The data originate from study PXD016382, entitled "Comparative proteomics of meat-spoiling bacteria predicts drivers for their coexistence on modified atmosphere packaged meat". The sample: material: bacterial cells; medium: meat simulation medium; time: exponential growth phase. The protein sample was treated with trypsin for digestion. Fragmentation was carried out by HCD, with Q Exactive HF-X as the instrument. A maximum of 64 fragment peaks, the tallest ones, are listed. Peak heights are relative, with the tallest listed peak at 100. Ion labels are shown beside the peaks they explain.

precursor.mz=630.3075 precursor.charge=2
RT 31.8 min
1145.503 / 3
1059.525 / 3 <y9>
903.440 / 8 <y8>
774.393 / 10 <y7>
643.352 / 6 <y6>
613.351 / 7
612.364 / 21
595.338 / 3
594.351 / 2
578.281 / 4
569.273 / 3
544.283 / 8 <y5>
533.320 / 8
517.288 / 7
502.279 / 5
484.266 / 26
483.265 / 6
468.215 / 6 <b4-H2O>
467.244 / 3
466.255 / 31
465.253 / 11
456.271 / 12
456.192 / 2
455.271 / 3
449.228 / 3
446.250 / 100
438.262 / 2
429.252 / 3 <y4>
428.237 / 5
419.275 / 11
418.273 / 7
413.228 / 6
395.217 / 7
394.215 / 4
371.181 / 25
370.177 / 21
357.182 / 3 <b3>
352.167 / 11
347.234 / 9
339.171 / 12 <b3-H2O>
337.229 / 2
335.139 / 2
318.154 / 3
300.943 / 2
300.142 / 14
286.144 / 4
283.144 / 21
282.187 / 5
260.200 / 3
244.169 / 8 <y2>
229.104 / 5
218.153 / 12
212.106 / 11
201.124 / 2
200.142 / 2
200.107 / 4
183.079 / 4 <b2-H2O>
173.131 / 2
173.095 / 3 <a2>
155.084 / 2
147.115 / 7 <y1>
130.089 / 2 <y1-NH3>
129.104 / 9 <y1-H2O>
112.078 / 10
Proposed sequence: EAK(fo)EMVDNAPK 0.40